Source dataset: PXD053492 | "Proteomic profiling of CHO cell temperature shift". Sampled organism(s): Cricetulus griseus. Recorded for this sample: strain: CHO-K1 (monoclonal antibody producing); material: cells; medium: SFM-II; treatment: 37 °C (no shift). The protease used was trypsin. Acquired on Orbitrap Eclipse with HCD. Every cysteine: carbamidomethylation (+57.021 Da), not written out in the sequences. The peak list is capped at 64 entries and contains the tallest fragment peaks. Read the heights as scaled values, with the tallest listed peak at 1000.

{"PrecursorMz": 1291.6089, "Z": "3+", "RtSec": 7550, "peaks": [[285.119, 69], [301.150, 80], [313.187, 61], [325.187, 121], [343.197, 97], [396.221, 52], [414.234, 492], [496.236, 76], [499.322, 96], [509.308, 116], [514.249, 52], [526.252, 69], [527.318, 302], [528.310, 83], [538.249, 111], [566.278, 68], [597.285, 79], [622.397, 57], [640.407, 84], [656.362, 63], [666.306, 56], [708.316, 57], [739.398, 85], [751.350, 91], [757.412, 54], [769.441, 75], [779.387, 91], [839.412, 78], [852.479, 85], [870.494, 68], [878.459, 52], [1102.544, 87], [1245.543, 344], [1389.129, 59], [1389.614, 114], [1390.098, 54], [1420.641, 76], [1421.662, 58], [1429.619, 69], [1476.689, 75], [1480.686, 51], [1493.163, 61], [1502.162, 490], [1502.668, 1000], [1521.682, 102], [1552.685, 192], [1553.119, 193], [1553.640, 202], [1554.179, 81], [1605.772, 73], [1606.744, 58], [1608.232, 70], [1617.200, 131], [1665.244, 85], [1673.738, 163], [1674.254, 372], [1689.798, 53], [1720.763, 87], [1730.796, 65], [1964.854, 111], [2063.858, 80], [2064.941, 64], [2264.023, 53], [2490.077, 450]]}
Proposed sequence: LTQAIIETPESTVPEAEVEDDEGWMSHVLQFEDK (prob. 0.99)
Modifications: none
Molecular formula: C169H258N40O62S
Calculated monoisotopic mass: 3871.7986 Da
Share of listed intensity explained: 72%
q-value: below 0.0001
Taxon: Cricetulus griseus
Measured neutral mass: 3871.805 Da
Ions assigned: internal TQA 301.150, internal QAI 313.187, b3-H2O 325.187, b3 343.197, b4-H2O 396.221, b4 414.234, a5 499.322, b5-H2O 509.308, internal PESTV 514.249, internal PEAEV 526.252, b5 527.318, y4 538.249, b6-H2O 622.397, b6 640.407, y5 666.306, b7 769.441, y6 779.387, b8-H2O 852.479, b8 870.494, y7 878.459, y9 1102.544, y21^2 1245.543, y24^2 1389.129, y12 1476.689, y26-H2O^2 1493.163, y26^2 1502.162, y26^2 isotope 1502.668, y27^2 1552.685, y28^2 1617.200, y29-NH3^2 1665.244, y29^2 1673.738, y29^2 isotope 1674.254, y14 1720.763, y16 1964.854, y21 2490.077